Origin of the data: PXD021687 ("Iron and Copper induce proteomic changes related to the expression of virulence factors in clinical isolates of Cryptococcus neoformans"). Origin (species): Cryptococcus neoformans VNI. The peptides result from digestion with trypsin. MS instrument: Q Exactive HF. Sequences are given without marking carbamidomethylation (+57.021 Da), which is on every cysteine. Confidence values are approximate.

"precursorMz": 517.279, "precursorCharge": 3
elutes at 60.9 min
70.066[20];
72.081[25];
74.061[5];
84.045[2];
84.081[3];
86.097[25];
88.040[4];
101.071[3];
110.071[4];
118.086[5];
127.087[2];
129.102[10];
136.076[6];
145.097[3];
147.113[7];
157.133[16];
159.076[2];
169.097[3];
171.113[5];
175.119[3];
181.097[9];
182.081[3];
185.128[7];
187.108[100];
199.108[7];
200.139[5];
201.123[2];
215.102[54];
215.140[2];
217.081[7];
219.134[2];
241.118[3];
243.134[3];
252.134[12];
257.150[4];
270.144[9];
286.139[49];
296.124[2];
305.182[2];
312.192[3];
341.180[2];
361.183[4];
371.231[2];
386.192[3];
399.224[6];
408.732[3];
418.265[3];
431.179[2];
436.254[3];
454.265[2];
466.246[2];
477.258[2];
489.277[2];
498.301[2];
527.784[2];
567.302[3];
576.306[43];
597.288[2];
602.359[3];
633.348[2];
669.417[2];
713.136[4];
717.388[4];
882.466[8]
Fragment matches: Imm-P = 70.066; Imm-V = 72.081; y1++ = 74.061; Imm-E-H2O = 84.045; Imm-K-NH3 = 84.081; Imm-L/I = 86.097; a1+ = 88.040; Imm-H = 110.071; y1-H2O+ = 129.102; y1+ = 147.113; int(AL-CO) = 157.133; int(SA) = 159.076; int(AP) = 169.097; int(VA) = 171.113; int(PT-H2O) = 181.097; int(AL) = 185.128; a2+ = 187.108; int(PT) = 199.108; y2-H2O+ = 200.139; y2-NH3+ = 201.123; b2+ = 215.102; int(EI-CO) = 215.140; int(EI) = 243.134; int(PTA-H2O) = 252.134; int(PTA) = 270.144; b3+ = 286.139; y3+ = 305.182; int(LPT) = 312.192; a4+ = 371.231; b4+ = 399.224; y4+ = 418.265; y9++ = 477.258; y10++ = 527.784; y11-H2O++ = 567.302; y11++ = 576.306; y8+ = 882.466
Best match: DVALPTAPHTEISAK (99%)
Modified residues: none
Chemical formula: C68H112N18O23
Theoretical neutral mass: 1548.8148 Da
Intensity explained: 85%
Bond coverage: 9 of 14
Source protein: Fatty acid synthase subunit alpha, fungi type (CNAG_02100, J9VSX5)
Residues: 76-90
Measured neutral mass: 1548.815 Da
Order taken from the database: D1-V2, P8-E11, S13-A14